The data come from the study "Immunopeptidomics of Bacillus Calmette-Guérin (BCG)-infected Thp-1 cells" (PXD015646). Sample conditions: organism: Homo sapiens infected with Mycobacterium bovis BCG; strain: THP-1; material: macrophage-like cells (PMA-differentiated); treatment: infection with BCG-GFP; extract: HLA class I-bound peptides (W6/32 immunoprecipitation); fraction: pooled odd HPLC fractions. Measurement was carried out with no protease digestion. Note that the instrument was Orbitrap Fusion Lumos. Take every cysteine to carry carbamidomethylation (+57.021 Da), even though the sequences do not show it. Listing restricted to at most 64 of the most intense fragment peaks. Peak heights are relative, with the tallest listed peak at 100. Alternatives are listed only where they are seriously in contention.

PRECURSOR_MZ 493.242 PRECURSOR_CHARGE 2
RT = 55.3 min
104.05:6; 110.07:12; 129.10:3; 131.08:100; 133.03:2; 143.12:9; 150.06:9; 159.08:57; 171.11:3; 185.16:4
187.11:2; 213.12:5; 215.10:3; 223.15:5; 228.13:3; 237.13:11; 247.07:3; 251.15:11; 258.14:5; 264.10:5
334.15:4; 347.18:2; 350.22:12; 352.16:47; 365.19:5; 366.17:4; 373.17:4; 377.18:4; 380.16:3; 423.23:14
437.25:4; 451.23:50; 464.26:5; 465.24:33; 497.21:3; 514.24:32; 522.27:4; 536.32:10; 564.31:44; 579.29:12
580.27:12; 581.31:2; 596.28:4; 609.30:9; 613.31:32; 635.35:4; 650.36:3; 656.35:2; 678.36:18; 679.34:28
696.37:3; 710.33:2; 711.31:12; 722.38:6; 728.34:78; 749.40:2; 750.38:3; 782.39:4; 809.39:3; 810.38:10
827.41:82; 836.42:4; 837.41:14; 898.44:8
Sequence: SAVDVHINM 0.99
Formula: C41H68N12O14S | Matched intensity: 77% | Bond coverage: 8 of 8 | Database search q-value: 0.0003 | Observed mass: 984.469 Da
Explained peaks: 150.06 y_1+, 264.10 y_2+, 377.18 y_3+, 514.24 y_4+, 613.31 y_5+, 728.34 y_6+, 827.41 y_7+, 898.44 y_8+, 159.08 b_2+, 258.14 b_3+, 373.17 b_4+, 609.30 b_6+, 722.38 b_7+, 836.42 b_8+, 247.07 y_2-NH3+, 497.21 y_4-NH3+, 596.28 y_5-NH3+, 710.33 y_6-H2O+, 711.31 y_6-NH3+, 809.39 y_7-H2O+, 810.38 y_7-NH3+, 131.08 a_2+, 581.31 a_6+, 143.12 internal-AV-CO, 171.11 internal-AV, 187.11 internal-VD-CO, 215.10 internal-VD, 223.15 internal-HI-CO, 228.13 internal-IN, 237.13 internal-VH, 251.15 internal-HI, 350.22 internal-VHI, 352.16 internal-DVH, 365.19 internal-HIN, 451.23 internal-VDVH, 464.26 internal-VHIN, 465.24 internal-DVHI, 104.05 Imm-M, 110.07 Imm-H